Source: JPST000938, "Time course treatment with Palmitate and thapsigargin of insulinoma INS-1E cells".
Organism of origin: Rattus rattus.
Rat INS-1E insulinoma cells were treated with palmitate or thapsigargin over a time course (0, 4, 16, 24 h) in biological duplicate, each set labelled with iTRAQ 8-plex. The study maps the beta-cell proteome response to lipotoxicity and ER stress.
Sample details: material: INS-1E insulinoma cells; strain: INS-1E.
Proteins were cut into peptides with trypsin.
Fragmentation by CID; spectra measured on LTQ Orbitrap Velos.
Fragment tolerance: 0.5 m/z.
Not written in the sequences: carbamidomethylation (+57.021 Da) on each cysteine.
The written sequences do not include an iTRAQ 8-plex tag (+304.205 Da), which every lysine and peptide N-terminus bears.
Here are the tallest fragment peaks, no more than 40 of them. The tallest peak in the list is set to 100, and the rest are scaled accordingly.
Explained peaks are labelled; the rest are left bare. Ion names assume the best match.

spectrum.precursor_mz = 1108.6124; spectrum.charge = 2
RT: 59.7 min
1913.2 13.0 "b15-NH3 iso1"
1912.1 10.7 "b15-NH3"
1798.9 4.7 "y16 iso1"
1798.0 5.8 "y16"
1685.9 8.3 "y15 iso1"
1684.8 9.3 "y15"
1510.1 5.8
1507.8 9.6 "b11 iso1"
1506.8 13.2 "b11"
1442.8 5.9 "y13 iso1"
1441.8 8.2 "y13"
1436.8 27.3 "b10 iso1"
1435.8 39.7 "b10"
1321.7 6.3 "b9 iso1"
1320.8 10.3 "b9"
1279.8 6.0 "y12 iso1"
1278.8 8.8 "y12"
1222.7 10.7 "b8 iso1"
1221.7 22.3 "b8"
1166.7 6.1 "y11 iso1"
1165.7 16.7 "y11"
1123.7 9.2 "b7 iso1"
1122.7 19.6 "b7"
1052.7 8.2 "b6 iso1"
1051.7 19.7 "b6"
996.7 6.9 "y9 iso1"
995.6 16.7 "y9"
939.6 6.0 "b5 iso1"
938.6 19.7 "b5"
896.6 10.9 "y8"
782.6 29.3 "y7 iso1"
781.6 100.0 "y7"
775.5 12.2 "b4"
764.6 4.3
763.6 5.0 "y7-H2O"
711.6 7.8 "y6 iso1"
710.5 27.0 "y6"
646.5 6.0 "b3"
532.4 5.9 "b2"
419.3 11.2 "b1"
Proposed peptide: NINEYLAVVDAPPVELR (99%)
PTMs: only the fixed ones | Molecular formula: C93[13C]7H162N25[15N]O30 | Monoisotopic mass: 2215.2155 Da | Precursor mass error: -2.4 ppm | Explained intensity: 98% | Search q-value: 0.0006 | From protein: FAD-dependent oxidoreductase domain-containing protein 1 (Foxred1, A6JYJ8) | Position in protein: 138-154 | Order not fixed by the main ion series: P12-R17